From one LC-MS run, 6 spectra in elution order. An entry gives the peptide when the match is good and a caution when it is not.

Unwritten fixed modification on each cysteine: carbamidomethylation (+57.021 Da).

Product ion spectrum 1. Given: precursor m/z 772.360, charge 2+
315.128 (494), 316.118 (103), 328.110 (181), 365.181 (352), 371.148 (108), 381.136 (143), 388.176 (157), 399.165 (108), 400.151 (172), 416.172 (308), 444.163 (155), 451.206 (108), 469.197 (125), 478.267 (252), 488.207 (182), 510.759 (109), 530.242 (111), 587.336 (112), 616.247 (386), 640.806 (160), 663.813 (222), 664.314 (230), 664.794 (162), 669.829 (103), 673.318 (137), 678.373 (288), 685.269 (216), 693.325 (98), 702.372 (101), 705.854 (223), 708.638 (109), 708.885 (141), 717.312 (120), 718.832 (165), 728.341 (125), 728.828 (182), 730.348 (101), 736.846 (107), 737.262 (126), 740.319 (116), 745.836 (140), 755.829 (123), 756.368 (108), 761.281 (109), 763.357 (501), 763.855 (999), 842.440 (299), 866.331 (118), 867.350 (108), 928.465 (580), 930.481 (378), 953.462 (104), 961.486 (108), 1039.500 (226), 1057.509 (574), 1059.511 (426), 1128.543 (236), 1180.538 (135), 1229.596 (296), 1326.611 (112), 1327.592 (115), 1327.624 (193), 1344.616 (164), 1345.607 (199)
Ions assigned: 365.18 = y3, 478.27 = y4, 678.37 = y6, 928.47 = y8, 1057.51 = y9, 1128.54 = y10, 1229.60 = y11, 1344.62 = y12, 736.85 = y13^2, 315.13 = b3, 416.17 = b4, 616.25 = b6, 866.33 = b8, 1039.50 = y9-H2O, 1326.61 = y12-H2O, 1327.59 = y12-NH3, 663.81 = y12-H2O^2, 664.31 = y12-NH3^2, 728.34 = y13-NH3^2, 469.20 = b5-H2O, 685.27 = b7-H2O, 388.18 = a4, 763.36 = parent-H2O^2, 763.86 = parent-NH3^2
Candidate sequences:
* AQDTAESYSLISMK (0.99)

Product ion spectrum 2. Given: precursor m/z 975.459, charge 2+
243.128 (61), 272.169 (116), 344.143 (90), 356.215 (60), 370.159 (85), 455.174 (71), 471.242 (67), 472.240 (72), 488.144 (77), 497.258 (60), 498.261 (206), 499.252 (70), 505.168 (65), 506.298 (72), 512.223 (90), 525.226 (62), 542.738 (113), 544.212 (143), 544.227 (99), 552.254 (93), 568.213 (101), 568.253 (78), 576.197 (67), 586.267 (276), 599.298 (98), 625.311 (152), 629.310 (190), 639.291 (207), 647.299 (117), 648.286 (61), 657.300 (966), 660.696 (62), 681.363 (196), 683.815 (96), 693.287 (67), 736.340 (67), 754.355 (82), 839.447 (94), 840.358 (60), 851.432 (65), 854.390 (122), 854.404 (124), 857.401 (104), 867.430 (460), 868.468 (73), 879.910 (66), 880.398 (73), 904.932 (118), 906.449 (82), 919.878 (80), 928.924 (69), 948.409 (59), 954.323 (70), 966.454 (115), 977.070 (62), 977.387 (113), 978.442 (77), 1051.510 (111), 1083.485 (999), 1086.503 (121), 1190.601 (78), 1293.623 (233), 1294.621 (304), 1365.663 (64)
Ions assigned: 272.17 = y2, 498.26 = y4, 857.40 = y7, 1083.49 = y9, 1293.62 = y11, 854.40 = y15^2, 243.13 = b2, 356.22 = b3, 471.24 = b4, 586.27 = b5, 657.30 = b6, 754.36 = b7, 867.43 = b8, 840.36 = y7-NH3, 568.25 = b5-H2O, 639.29 = b6-H2O, 736.34 = b7-H2O, 629.31 = a6, 839.45 = a8, 966.45 = parent-H2O^2, 344.14 = int LDD, 1294.62 = y11+i
Candidate sequences:
* LELDDAPLPEEETPEPR (0.99)

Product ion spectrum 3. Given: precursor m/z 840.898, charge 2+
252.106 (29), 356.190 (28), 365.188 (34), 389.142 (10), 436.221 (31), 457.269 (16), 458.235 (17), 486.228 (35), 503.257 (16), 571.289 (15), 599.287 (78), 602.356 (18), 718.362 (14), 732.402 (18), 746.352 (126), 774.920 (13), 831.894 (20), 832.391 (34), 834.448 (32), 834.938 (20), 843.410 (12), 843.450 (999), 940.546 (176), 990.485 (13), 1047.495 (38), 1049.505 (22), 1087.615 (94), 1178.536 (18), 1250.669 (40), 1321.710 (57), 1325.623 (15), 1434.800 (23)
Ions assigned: 457.27 = y4, 732.40 = y6, 990.49 = y8, 1047.50 = y9, 1178.54 = y10, 1325.62 = y11, 356.19 = b3, 503.26 = b4, 843.45 = y7-H2O, 486.23 = b4-NH3, 831.89 = parent-H2O^2, 832.39 = parent-NH3^2, 458.24 = int FNVP
Candidate sequences:
* QNLFMGEEQFNVPK (0.90)

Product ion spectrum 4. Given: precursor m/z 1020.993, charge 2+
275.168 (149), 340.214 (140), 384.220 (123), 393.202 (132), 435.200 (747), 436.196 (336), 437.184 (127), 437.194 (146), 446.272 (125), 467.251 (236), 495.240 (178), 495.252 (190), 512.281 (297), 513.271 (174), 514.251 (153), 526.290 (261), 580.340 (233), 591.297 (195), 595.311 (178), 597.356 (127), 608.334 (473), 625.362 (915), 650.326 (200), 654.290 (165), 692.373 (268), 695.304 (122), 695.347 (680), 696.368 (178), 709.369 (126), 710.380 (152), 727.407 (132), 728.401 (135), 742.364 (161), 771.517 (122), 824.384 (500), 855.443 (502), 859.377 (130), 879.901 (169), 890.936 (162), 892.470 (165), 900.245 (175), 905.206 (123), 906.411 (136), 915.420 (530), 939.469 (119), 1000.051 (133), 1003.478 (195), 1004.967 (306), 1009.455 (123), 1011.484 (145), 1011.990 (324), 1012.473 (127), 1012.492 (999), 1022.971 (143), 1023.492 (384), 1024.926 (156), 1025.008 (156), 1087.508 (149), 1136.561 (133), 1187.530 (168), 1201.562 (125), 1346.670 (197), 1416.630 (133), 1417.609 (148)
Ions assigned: 275.17 = y2, 435.20 = y3, 695.35 = y5, 824.38 = y6, 1416.63 = y11, 512.28 = b5, 625.36 = b6, 855.44 = b8, 1346.67 = b12, 906.41 = y15-NH3^2, 495.25 = b5-NH3, 608.33 = b6-NH3, 709.37 = b7-NH3, 939.47 = b9-NH3, 1011.99 = parent-H2O^2, 1012.49 = parent-NH3^2
Candidate sequences:
* IVANNITETNFEFLCQK (0.90)

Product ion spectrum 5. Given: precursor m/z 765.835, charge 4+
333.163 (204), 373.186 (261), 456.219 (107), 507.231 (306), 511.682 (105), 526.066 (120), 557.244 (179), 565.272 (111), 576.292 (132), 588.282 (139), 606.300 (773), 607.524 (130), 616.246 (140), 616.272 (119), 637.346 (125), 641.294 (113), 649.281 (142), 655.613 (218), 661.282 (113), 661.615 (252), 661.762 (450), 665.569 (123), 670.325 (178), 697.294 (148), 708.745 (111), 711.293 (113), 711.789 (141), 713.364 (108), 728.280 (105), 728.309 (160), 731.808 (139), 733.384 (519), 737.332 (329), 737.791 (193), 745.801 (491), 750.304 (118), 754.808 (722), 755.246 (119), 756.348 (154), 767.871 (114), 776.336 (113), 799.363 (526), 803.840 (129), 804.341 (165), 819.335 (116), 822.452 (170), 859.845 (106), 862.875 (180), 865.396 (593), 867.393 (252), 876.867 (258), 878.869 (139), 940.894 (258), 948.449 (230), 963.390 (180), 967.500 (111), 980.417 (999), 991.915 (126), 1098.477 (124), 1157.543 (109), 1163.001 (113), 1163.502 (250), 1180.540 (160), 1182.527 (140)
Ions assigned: 507.23 = y4, 606.30 = y5, 737.33 = y6, 865.40 = y7, 980.42 = y8, 1180.54 = y10, 755.25 = b7, 661.76 = b12^2, 711.29 = b13^2, 754.81 = b14^2, 876.87 = b16^2, 940.89 = b17^2, 661.28 = b18^3, 1098.48 = b20^2, 588.28 = y5-H2O, 963.39 = y8-NH3, 1163.50 = y10-NH3, 745.80 = b14-H2O^2, 373.19 = int PFQ, 661.62 = b18^3+i, 711.79 = b13^2+i
Candidate sequences:
* GHNDEDSLTHTDVSPFQTVDQMVSNMR (0.90)

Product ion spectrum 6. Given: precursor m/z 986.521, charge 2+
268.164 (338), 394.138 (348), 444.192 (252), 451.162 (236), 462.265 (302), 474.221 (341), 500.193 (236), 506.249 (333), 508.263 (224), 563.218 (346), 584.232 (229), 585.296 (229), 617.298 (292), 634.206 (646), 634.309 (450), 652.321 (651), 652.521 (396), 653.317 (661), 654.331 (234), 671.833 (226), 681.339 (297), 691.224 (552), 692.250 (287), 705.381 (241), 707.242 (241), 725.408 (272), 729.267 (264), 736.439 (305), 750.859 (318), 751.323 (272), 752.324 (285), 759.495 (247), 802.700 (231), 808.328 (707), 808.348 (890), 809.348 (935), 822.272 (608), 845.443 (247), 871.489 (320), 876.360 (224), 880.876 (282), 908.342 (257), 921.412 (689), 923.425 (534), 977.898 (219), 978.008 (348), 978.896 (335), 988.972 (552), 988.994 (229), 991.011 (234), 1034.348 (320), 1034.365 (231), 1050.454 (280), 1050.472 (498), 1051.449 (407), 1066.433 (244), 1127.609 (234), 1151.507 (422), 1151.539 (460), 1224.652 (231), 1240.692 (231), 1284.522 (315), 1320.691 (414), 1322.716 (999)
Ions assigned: 585.30 = y5, 845.44 = y7, 652.32 = b6, 1127.61 = b11, 1240.69 = b12, 634.31 = b6-H2O, 978.01 = parent-NH3^2
Candidate sequences:
* EPPSLQPPPALLFPTDPR (0.60)

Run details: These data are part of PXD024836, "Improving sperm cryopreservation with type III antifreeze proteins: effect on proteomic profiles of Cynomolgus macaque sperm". Digestion enzyme: trypsin. Instrument used: timsTOF Pro.